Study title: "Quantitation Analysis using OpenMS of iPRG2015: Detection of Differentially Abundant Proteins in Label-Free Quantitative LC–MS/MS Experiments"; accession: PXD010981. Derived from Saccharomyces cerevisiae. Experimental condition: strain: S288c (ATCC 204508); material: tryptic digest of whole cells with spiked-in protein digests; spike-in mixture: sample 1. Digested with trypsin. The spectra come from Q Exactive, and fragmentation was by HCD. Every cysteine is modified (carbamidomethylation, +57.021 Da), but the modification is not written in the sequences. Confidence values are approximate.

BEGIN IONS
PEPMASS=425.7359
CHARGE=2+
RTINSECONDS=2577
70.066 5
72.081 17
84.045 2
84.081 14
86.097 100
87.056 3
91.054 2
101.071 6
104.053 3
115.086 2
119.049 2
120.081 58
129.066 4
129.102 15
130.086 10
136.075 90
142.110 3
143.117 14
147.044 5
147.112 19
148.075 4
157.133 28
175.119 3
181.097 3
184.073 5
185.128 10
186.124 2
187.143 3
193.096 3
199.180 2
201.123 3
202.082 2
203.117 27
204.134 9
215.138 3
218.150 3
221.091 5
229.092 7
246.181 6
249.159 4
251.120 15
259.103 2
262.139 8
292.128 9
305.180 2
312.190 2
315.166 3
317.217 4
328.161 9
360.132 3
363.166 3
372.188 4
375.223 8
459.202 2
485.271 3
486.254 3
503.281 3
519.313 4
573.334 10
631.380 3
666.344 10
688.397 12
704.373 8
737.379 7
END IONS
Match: LAYQLDK
Match probability: 99%
Could also be: none
Molecular formula: C39H63N9O12
Calculated mass: 849.4596 Da
Precursor mass error: -2.8 ppm
Bond coverage: 6 of 6
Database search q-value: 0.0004
Taxon: Saccharomyces cerevisiae
Observed mass: 849.457 Da
Order taken from the database: none
Assignments:
m/z 84.045: immonium Q-NH3
m/z 84.081: immonium K-NH3
m/z 86.097: immonium L/I
m/z 101.071: immonium Q
m/z 129.102: y(1)-H2O
m/z 130.086: y(1)-NH3
m/z 136.075: immonium Y
m/z 147.112: y(1)
m/z 157.133: a(2)
m/z 185.128: b(2)
m/z 262.139: y(2)
m/z 292.128: YQ internal
m/z 363.166: AYQ internal
m/z 375.223: y(3)
m/z 485.271: y(4)-H2O
m/z 486.254: y(4)-NH3
m/z 503.281: y(4)
m/z 666.344: y(5)
m/z 737.379: y(6)